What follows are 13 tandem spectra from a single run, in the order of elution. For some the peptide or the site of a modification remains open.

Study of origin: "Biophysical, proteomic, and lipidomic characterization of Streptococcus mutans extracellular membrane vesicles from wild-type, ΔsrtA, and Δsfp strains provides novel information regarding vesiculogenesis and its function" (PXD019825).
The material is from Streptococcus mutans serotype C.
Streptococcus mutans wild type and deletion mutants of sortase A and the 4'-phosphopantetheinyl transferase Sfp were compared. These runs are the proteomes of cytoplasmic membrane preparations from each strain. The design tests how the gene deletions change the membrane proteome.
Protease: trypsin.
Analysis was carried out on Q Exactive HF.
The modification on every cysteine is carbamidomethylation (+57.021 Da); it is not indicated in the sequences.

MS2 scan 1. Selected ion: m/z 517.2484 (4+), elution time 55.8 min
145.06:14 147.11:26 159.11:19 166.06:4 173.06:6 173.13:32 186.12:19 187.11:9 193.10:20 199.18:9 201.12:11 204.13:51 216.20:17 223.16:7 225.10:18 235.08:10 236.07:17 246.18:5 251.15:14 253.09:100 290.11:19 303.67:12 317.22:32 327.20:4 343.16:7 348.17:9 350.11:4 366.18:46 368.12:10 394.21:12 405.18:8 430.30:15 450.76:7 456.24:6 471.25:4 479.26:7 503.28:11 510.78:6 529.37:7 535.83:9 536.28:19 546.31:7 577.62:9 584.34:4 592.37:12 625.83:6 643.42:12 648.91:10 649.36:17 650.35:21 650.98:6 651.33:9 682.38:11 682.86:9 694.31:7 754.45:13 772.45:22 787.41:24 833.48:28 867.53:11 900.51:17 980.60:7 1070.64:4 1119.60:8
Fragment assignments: 145.06 is a2+, 147.11 is y1+, 173.06 is b2+, 246.18 is y2+, 394.21 is y6++, 450.76 is y7++, 503.28 is y4+, 577.62 is y14+++, 625.83 is y10++, 650.35 is y5+, 650.98 is y16+++, 682.38 is y11++, 787.41 is y6+, 900.51 is y7+, 1119.60 is y9-NH3+
Candidate peptides:
* N[Deamidated]GYDDHINVHLHFEQVK: 0.90
Mods: deamidation on N1

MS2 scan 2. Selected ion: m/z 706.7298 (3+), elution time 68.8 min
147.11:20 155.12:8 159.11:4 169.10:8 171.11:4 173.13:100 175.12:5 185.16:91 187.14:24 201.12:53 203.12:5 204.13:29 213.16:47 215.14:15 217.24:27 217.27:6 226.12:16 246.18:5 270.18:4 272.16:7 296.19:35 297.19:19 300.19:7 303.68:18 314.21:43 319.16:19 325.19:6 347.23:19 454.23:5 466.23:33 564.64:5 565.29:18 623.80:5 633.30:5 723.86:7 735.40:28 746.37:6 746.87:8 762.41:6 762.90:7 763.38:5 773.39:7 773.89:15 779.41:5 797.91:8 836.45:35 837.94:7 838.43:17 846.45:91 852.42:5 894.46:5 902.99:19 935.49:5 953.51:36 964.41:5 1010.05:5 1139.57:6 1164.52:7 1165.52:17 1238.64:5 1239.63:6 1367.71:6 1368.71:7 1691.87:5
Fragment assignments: 147.11 is y1+, 169.10 is int PA, 173.13 is int VT-CO, 185.16 is a2+, 201.12 is int VT, 213.16 is b2+, 215.14 is y4-NH3++, 226.12 is int PAG, 246.18 is y2+, 296.19 is b3-H2O+, 300.19 is int VVT, 314.21 is b3+, 325.19 is int PAGV, 347.23 is y3+, 762.41 is y14++, 797.91 is y15++, 837.94 is y16-NH3++, 846.45 is y16++, 902.99 is y17++, 953.51 is y18++, 1010.05 is y19++, 1367.71 is y12+, 1368.71 is y12+ M+1
Candidate peptides:
* VITLPAGVEVTNKDNVVTVK plus a sodium ion in place of a proton (+21.982 Da), site not determined: 0.90

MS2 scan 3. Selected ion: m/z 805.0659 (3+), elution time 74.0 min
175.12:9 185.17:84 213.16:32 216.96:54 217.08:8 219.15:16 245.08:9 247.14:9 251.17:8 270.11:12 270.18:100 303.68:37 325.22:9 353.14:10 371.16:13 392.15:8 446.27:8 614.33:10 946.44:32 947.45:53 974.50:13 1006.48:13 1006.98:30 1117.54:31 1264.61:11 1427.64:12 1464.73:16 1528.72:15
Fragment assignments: 185.17 is a2+, 213.16 is b2+, 270.11 is int PGD, 270.18 is b3+, 371.16 is int PGDT, 446.27 is y4+, 1006.48 is y18++, 1006.98 is y18++ M+1, 1117.54 is y10-H2O+, 1264.61 is y11+, 1464.73 is y13-CH4SO+, 1528.72 is y13+
Candidate peptides:
* VIGMPGDTITYENDM[Oxidation]LSINGKK picked at isotope +1: 0.90
Mods: oxidation on M15

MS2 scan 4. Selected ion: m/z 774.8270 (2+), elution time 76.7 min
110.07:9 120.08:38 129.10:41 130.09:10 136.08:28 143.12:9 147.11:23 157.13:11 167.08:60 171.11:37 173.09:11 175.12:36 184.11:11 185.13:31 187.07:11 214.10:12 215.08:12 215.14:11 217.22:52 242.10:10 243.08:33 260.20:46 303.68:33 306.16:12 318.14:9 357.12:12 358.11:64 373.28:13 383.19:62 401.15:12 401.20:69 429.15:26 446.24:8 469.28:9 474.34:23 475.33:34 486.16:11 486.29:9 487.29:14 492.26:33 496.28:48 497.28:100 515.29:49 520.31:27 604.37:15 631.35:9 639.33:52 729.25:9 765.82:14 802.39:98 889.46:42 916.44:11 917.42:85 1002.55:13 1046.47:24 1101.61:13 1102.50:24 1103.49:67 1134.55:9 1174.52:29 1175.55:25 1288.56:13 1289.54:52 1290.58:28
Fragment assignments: 120.08 is F immonium, 136.08 is Y immonium, 175.12 is y1+, 242.10 is b2-H2O+, 243.08 is b2-NH3+, 306.16 is y2+, 357.12 is b3-H2O+, 358.11 is b3-NH3+, 429.15 is b4-NH3+, 486.16 is b5-NH3+, 492.26 is y4+, 639.33 is y5+, 729.25 is b7-H2O+, 765.82 is precursor-H2O++, 802.39 is y6+, 917.42 is y7+, 1046.47 is y8+, 1103.49 is y9+, 1174.52 is y10+, 1289.54 is y11+
Candidate peptides:
* QMDAGEN[Deamidated]YFSVMR: 0.99
Mods: deamidation on N7

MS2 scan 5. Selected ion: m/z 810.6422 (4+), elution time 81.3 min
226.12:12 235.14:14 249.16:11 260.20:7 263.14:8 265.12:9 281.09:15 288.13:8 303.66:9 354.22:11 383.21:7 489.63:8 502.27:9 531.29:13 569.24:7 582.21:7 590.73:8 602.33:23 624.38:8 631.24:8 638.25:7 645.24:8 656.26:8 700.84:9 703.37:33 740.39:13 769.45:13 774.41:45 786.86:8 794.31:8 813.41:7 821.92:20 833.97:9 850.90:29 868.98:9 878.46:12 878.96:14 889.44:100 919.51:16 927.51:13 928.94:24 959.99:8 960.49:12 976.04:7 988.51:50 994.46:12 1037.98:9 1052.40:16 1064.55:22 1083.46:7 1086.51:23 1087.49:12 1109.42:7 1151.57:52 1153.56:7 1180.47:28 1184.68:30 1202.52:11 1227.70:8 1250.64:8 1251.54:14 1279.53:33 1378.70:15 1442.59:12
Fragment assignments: 260.20 is y2+, 383.21 is b3-H2O+, 502.27 is b4+, 624.38 is y5+, 740.39 is y13++, 821.92 is y14++, 878.46 is y15++, 878.96 is y15++ M+1, 959.99 is y16++, 960.49 is y16++ M+1, 1064.55 is y9+
Candidate peptides:
* LTWTPQDNNSYYLYSSQIHSTDLNHLK picked at isotope +1: 0.90
Mods: none

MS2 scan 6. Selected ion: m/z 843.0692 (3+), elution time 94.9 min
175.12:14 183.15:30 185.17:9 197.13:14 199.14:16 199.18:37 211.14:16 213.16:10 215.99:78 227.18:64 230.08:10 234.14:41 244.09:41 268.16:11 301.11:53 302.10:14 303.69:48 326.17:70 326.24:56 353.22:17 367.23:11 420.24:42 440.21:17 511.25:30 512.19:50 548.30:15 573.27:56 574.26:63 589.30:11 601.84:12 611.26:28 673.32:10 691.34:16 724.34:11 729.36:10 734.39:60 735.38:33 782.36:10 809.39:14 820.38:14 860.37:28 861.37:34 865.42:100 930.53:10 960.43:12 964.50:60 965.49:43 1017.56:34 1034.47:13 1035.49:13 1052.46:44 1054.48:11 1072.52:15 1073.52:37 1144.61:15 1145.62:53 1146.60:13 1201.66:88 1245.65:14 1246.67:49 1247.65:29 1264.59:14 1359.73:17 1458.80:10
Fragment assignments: 234.14 is y2+, 244.09 is b2+, 301.11 is b3+, 326.17 is int PLD, 420.24 is y4+, 440.21 is int PLDN, 511.25 is int PLDNA, 548.30 is y5+, 574.26 is b5-H2O+, 673.32 is b6-H2O+, 691.34 is b6+, 729.36 is y13-NH3++, 734.39 is y6+, 820.38 is b7+, 865.42 is y7+, 1034.47 is b9-H2O+, 1052.46 is b9+, 1264.59 is y11+
Candidate peptides:
* DQGYKVEMTPLDNAVMWQSVSK picked at isotope +1: 0.95
Mods: none

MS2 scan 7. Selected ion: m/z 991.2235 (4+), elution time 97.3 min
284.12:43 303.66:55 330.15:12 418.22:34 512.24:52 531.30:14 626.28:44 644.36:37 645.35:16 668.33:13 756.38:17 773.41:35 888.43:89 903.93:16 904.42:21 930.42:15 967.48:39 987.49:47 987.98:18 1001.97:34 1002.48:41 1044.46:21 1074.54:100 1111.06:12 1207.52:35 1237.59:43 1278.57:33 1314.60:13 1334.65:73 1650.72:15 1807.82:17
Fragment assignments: 284.12 is int PAD, 418.22 is y3+, 512.24 is int PADLD, 531.30 is y4+, 645.35 is y5+, 668.33 is b17+++, 756.38 is y6-NH3+, 773.41 is y6+, 888.43 is y7+, 903.93 is b15++, 930.42 is b7+, 987.49 is y8+, 1001.97 is b17++, 1044.46 is b8+, 1074.54 is y9+, 1207.52 is b9+, 1237.59 is y10+, 1278.57 is b10+, 1314.60 is b23++, 1334.65 is y11+, 1650.72 is b13+
Candidate peptides:
* WSREEEINYAKEN[Deamidated]GVPVPADLDNPYSVDQNLWGR: 0.85
* another sequence or form: 0.15
Mods: deamidation on N13

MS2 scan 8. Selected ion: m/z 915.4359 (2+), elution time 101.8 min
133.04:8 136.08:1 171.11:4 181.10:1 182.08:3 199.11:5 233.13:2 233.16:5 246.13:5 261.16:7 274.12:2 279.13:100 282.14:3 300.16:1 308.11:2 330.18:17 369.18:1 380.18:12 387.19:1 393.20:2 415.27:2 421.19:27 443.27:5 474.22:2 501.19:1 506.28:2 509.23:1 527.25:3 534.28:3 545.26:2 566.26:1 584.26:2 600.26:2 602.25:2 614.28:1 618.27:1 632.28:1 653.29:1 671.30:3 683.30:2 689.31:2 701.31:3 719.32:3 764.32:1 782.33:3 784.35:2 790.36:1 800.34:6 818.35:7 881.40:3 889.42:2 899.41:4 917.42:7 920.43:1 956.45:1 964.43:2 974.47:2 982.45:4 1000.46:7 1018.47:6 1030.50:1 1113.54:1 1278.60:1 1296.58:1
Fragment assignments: 133.04 is C(cam) immonium, 136.08 is Y immonium, 171.11 is int PT-CO, 181.10 is int PT-H2O, 182.08 is y1+, 199.11 is int PT, 233.16 is a2+, 246.13 is int CI-CO, 261.16 is b2+, 274.12 is int CI, 279.13 is y2+, 282.14 is int PTT-H2O, 300.16 is int PTT, 308.11 is int FC, 380.18 is y3+, 387.19 is int PTTS, 393.20 is a3+, 421.19 is b3+, 506.28 is a4+, 534.28 is b4+, 545.26 is int PTTSGT, 1296.58 is y13+
Candidate peptides:
* LFCIPTTSGTGSEVTPY: 0.80
* another sequence or form: 0.20

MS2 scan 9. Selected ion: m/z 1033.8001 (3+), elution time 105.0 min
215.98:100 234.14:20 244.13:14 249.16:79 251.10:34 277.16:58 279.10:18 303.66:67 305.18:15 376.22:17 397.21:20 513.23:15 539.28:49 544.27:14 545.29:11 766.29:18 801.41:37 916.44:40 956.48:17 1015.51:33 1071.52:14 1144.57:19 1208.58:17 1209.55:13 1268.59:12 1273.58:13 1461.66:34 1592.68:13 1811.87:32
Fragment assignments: 234.14 is y2+, 251.10 is a2+, 279.10 is b2+, 376.22 is int VLY, 397.21 is y3+, 544.27 is y4+, 766.29 is b6+, 956.48 is y8+, 1208.58 is y10+, 1811.87 is y15+
Candidate peptides:
* DYDKEDWATYPVLYMHDGQNIFYSK picked at isotope +1: 0.90
Mods: none

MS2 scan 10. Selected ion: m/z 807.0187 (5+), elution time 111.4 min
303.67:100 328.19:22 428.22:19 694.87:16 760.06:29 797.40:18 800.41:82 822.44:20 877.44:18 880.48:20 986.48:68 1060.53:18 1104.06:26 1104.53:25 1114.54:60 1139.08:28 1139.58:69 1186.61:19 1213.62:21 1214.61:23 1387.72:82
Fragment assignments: 328.19 is int VLD, 760.06 is y21+++, 800.41 is b7+, 822.44 is y15++, 877.44 is y8+, 986.48 is b8+, 1060.53 is y19++, 1104.06 is y20++, 1114.54 is b9+, 1139.58 is y21++, 1213.62 is b10+, 1387.72 is y13+
Candidate peptides:
* KVSDEQLWQVLDIAQASDFVN[Deamidated]QKPGKLDAQVEAFGR: 0.55
* KVSDEQLWQVLDIAQASDFVNQKPGKLDAQVEAFGR picked at isotope +1: 0.20
* KVSDEQLWQVLDIAQASDFVNQ[Deamidated]KPGKLDAQVEAFGR: 0.05
* another sequence or form: 0.20

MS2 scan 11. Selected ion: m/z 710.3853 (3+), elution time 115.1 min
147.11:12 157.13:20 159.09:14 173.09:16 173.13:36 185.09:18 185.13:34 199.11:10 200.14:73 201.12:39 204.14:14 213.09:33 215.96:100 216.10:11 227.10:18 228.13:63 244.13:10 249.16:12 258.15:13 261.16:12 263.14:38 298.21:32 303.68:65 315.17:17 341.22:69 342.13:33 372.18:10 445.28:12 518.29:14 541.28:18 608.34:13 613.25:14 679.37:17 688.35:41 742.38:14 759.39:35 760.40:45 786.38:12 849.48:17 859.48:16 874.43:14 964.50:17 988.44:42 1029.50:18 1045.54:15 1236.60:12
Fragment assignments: 147.11 is y1+, 157.13 is a2+, 185.13 is b2+, 258.15 is y2-H2O+, 298.21 is b3+, 518.29 is y4+, 760.40 is y6+, 859.48 is y7+, 1045.54 is y9+
Candidate peptides:
* AILVTNSAELADAVELEIEK picked at isotope +1: 0.90
Mods: none

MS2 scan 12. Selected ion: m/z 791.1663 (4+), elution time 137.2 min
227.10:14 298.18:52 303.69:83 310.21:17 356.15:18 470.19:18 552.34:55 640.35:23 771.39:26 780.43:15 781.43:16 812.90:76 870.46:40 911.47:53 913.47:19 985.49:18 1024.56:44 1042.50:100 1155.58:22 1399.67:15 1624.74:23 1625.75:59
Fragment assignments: 227.10 is int EP, 298.18 is int TVP, 310.21 is b3+, 356.15 is int PEE, 470.19 is int PEEN, 552.34 is b5+, 640.35 is y6+, 771.39 is y7+, 780.43 is b7+, 812.90 is y15++, 870.46 is y8+, 911.47 is b8+, 985.49 is y9+, 1024.56 is b9+, 1042.50 is y10+, 1155.58 is y11+
Candidate peptides:
* PVILEPMMLVTITVPEENLGDVMGHVTAR: 0.90
Mods: none

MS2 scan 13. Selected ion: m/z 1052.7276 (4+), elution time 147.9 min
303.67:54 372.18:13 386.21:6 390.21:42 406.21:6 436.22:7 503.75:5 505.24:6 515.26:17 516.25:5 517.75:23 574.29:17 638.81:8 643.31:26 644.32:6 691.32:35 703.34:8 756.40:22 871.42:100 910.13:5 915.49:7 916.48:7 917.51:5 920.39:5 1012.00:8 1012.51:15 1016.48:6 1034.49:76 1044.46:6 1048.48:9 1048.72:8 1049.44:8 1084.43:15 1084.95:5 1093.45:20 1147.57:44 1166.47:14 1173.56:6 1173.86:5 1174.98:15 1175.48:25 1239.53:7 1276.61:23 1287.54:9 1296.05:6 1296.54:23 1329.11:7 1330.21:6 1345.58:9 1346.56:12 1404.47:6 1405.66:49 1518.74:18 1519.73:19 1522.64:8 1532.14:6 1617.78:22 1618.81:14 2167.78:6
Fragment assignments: 372.18 is int IEE, 386.21 is b4+, 390.21 is y3+, 406.21 is int NKY, 436.22 is b8++, 505.24 is y4+, 515.26 is b5+, 517.75 is b9++, 574.29 is b10++, 638.81 is b11++, 643.31 is b6+, 691.32 is y5+, 703.34 is b12++, 756.40 is b7+, 871.42 is b8+, 920.39 is y7+, 1012.00 is b17++, 1012.51 is b17++ M+1, 1016.48 is b9-H2O+, 1034.49 is b9+, 1048.48 is precursor-NH3++++, 1048.72 is precursor-NH3++++ M+1, 1049.44 is y8+, 1084.43 is y18-H2O++, 1084.95 is y18-NH3++, 1093.45 is y18++, 1147.57 is b10+, 1166.47 is y19-NH3++, 1174.98 is y19++, 1175.48 is y19++ M+1, 1276.61 is b11+, 1287.54 is y21-NH3++, 1296.05 is y21++, 1345.58 is y22++, 1404.47 is y11+, 1405.66 is b12+, 1518.74 is b13+, 1522.64 is y25-NH3++, 1617.78 is b14+
Candidate peptides:
* RSAAEQIDYIEELVNKYPIITIEDAMDENDWDGWK with a calcium ion in place of two protons (+37.947 Da) (unlocalised): 0.90